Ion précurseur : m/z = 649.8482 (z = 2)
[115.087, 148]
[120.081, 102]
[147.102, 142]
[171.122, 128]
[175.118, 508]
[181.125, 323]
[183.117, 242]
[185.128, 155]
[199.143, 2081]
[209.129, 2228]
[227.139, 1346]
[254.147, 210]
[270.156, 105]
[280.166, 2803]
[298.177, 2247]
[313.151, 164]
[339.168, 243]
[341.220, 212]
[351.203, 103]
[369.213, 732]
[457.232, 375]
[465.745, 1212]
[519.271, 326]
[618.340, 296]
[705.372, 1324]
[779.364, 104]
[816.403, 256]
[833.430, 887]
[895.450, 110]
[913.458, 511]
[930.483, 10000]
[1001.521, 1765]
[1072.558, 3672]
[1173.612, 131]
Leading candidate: [Delta:H(2)C(2)]-VTAAPQSVC[Carbamidomethyl]ALR
Assignment confidence: medium
Next best: none in contention
Annotation: y1 (175.118), int(AL) (185.128), a2 (199.143), b2-H2O (209.129), b2 (227.139), b3-H2O (280.166), b3 (298.177), int(PQS) (313.151), a4 (341.220), b4-H2O (351.203), b4 (369.213), y8-NH3 2+ (457.232), y8 2+ (465.745), y4 (519.271), y5 (618.340), y6 (705.372), y7-NH3 (816.403), y7 (833.430), y8-NH3 (913.458), y8 (930.483), y9 (1001.521), y10 (1072.558), y11 (1173.612)

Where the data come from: Species: Homo sapiens. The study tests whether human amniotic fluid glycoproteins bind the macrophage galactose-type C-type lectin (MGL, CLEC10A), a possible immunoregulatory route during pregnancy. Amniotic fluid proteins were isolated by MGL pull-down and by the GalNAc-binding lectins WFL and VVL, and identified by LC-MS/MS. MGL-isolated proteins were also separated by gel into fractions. Experimental condition: material: amniotic fluid. The digest was prepared with trypsin. Instrument for these spectra: Orbitrap Exploris 480.